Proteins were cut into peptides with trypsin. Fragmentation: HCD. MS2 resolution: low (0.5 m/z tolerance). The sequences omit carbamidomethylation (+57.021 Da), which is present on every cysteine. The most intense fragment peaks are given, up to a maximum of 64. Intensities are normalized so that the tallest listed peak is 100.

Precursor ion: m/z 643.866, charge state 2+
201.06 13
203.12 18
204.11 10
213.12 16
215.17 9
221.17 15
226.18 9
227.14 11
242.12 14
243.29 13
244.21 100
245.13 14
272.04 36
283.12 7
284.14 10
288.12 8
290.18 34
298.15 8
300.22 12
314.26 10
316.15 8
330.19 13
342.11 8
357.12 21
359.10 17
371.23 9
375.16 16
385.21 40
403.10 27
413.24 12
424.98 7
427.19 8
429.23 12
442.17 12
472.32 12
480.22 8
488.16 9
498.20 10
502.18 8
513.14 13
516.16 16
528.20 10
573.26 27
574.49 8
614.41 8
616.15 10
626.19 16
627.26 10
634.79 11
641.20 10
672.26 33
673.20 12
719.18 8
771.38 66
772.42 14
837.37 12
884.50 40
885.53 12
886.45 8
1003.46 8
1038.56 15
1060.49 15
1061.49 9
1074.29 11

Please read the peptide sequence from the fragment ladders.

Precursor: m/z 643.866; charge: 2+; neutral mass: 1285.717 Da.

The y series goes from the C-terminus, and its starting value is water plus a proton (19.018):
y2 244.21: +225.19 = a gap consistent with K/Q + P
y3 359.10: +114.89 = D
y4 472.32: +113.22 = L/I
y5 573.26: +100.94 = T
y6 672.26: +99.00 = V
y7 771.38: +99.12 = V
y8 884.50: +113.12 = L/I
Step from the final y ion to the whole peptide (MH+): 402.22 = an unread stretch

b series, reading in from the N-terminus, initial value a proton (1.007):
b2 203.12: +202.11 = a gap consistent with A + M, or D + S, or T + T
b3 290.18: +87.06 = S
b4 403.10: +112.92 = L/I
b5 516.16: +113.06 = L/I

Sequence with mass gaps: (202.11 Da)SLLVVTLD(225.19 Da). Any L could be I.

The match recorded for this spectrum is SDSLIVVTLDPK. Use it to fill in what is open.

SD accounts for the 202.11 gap (calc. 202.059).
PK accounts for the 225.19 gap (calc. 225.148).
Peptide mass: 1285.713 Da (calculated).

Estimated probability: 0.99
Peak labels: 203.12 b(2), 226.18 y(2)-H2O, 244.21 y(2), 272.04 b(3)-H2O, 290.18 b(3), 342.11 y(3)-NH3, 359.10 y(3), 375.16 a(4), 385.21 b(4)-H2O, 403.10 b(4), 472.32 y(4), 488.16 a(5), 498.20 b(5)-H2O, 516.16 b(5), 573.26 y(5), 634.79 parent-H2O 2+, 672.26 y(6), 673.20 y(6) 13C, 771.38 y(7), 772.42 y(7) 13C, 884.50 y(8), 885.53 y(8) 13C